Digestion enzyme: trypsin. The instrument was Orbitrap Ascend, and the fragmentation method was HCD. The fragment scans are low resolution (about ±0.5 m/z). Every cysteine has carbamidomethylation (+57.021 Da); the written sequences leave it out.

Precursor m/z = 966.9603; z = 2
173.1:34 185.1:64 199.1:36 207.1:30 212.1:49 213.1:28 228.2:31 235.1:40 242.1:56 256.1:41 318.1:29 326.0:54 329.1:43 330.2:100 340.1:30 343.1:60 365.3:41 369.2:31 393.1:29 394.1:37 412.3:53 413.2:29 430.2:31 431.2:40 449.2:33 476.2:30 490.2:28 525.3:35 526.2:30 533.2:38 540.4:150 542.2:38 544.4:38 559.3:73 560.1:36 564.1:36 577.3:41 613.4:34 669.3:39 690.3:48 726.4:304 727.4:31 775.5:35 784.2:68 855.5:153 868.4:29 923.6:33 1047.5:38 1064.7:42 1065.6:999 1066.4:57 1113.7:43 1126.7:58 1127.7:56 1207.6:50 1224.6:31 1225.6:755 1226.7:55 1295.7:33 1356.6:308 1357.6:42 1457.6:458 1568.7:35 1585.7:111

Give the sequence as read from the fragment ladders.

The precursor appears at m/z 966.9603 with charge 2+; its neutral mass is 1931.906 Da.

Series: y; read from: C-terminus; start: water plus a proton (19.018):
y(n) 185.1: +166.1 = an unresolved gap
y(n) 256.1: +71.0 = A
y(n) 369.2: +113.1 = L/I
y(n) 540.4: +171.2 = maybe G + N; order not shown
y(n) 669.3: +128.9 = E
y(n) 726.4: +57.1 = G
y(n) 855.5: +129.1 = E
y(n) 1065.6: +210.1 = maybe L/I + P; order not shown
y(n) 1225.6: +160.0 = C(+57.02)
y(n) 1356.6: +131.0 = M
y(n) 1457.6: +101.0 = T
y(n) 1585.7: +128.1 = K/Q
Remaining mass between the last y ion and MH+: 347.2 = an unresolved gap

We read the b series from the N-terminus, starting from a proton (1.007):
b2 235.1: +234.1 = maybe A + Y, or F + S, or H + P, or M(+15.99) + S; order not shown
b4 476.2: +241.1 = maybe K/Q + L/I; order not shown
b5 577.3: +101.1 = T
b7 868.4: +291.1 = maybe C(+57.02) + M, or K/Q + Y; order not shown

b 235.1 plus y 1585.7 differs from the neutral mass plus two protons by 113.1 = L/I

That gives {234.1}L(K/Q)TMC{210.1}EGE{171.2}LA{166.1}; these steps do not settle the rest. Leu and Ile weigh the same, so both are written L.

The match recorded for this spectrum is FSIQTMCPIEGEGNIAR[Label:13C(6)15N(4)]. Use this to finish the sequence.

Gap 234.1 -> FS (234.100)
Gap 210.1 -> PI (210.137)
Gap 171.2 -> GN (171.064)
Gap 166.1 -> R[Label:13C(6)15N(4)] (166.109)
The peptide's calculated mass is 1931.911 Da.

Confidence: 99%
Assigned peaks: 1065.6 -> y10; 1225.6 -> y11; 1457.6 -> y13; 1356.6 -> y12; 726.4 -> y7; 855.5 -> y8; 540.4 -> y5; 1585.7 -> y14; 330.2 -> b3-H2O; 559.3 -> b5-H2O; 185.1 -> y1; 1226.7 -> y11 isotope; 690.3 -> b6-H2O; 1357.6 -> y12 isotope; 577.3 -> b5; 256.1 -> y2; 235.1 -> b2; 669.3 -> y6; 1047.5 -> y10-H2O; 560.1 -> b5-H2O isotope; 1568.7 -> y14-NH3; 613.4 -> y11++; 727.4 -> y7 isotope; 369.2 -> y3; 476.2 -> b4; 207.1 -> a2; 868.4 -> b7